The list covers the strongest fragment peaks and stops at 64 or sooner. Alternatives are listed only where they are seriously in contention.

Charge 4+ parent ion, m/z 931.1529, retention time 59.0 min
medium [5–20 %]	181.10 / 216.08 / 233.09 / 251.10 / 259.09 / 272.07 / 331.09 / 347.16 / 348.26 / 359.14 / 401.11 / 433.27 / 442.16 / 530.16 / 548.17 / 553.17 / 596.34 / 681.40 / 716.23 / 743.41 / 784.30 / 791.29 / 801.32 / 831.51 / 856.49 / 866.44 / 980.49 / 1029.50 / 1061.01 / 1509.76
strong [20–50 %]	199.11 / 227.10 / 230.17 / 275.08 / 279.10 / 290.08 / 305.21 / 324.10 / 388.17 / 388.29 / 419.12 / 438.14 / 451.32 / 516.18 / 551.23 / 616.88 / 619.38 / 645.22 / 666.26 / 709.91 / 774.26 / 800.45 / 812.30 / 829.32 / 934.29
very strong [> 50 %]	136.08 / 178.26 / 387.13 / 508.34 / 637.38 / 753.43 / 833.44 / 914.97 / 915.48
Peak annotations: 451.32 = y1+ +K(tmtpro), 508.34 = y2+ +G, 637.38 = y3+ +E, 800.45 = y4+ +Y, 616.88 = y5++ +K(tmtpro), 681.40 = y6++ +E, 709.91 = y7++ +G, 753.43 = y8++ +S, 833.44 = y9++ +C(cam), 914.97 = y10++ +Y, 980.49 = y11++ +M, 279.10 = b2+ +YD, 442.16 = b3+ +Y, 716.23 = b5+ +C(cam)N, 829.32 = b6+ +I, 619.38 = y3-H2O+, 812.30 = b6-NH3+, 251.10 = a2+, 801.32 = a6+, 199.11 = int PE-CO, 227.10 = int PE, 259.09 = int EE, 272.07 = int EC(cam)-H2O, 275.08 = int C(cam)N, 290.08 = int EC(cam), 324.10 = int YC(cam), 387.13 = int PEC(cam), 388.17 = int C(cam)NI, 401.11 = int EC(cam)E-H2O, 419.12 = int EC(cam)E, 438.14 = int YC(cam)N, 516.18 = int PEC(cam)E, 548.17 = int EC(cam)EE, 551.23 = int YC(cam)NI, 553.17 = int DYC(cam)N, 645.22 = int PEC(cam)EE, 774.26 = int PEC(cam)EEE, 136.08 = immonium Y, 305.21 = cleaved tag, 915.48 = y10++ isotope
Call: YDYC(cam)NIPEC(cam)EEEC(cam)MYC(cam)SGEK(tmtpro)YEGK(tmtpro) 99%
Molecular formula: C145[13C]14H235N33[15N]4O55S5
Monoisotopic mass: 3720.5684 Da
Explained intensity: 75%
Bond coverage: 15 of 23
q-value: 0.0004
Organism: Mus musculus
Residues whose order the peaks leave open: Y1-D2, C4-N5, P7-C13

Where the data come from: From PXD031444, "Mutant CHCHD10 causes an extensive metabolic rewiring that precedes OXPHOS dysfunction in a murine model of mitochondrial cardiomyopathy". This one is from Mus musculus. Sample conditions: material: heart. Cleaved with trypsin. Instrument and fragmentation method: Orbitrap Fusion Lumos, HCD.